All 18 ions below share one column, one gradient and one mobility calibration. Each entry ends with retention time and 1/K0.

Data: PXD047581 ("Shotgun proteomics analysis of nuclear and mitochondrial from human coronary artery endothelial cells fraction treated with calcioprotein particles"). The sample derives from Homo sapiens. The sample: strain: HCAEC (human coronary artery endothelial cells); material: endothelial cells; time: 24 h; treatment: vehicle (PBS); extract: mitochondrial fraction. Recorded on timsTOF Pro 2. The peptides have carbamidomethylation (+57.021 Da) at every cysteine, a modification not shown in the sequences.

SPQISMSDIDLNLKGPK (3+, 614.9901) RT 35.7 min; 1/K0 = 0.869
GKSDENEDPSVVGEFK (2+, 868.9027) RT 18.9 min; 1/K0 = 1.046
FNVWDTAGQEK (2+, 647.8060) RT 26.4 min; 1/K0 = 0.915
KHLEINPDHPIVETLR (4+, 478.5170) RT 22.2 min; 1/K0 = 0.843
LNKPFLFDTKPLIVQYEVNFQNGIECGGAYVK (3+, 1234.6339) RT 49.2 min; 1/K0 = 1.134
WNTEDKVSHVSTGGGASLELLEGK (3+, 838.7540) RT 30.1 min; 1/K0 = 0.938
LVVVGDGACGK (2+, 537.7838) RT 15.9 min; 1/K0 = 0.857
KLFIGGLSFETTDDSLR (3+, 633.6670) RT 41.9 min; 1/K0 = 0.855
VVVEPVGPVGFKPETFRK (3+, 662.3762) RT 30.1 min; 1/K0 = 0.866
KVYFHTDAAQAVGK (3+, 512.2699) RT 13.5 min; 1/K0 = 0.816
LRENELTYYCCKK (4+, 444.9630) RT 13.6 min; 1/K0 = 0.749
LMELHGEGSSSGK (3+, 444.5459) RT 10.8 min; 1/K0 = 0.753
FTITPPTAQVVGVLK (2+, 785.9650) RT 44.7 min; 1/K0 = 1.037
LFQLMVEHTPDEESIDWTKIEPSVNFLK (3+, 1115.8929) RT 50.8 min; 1/K0 = 1.154
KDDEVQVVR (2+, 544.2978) RT 9.7 min; 1/K0 = 0.847
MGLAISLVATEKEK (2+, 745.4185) RT 31.9 min; 1/K0 = 1.079
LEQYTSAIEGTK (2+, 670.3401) RT 19.0 min; 1/K0 = 0.952
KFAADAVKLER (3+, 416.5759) RT 14.4 min; 1/K0 = 0.780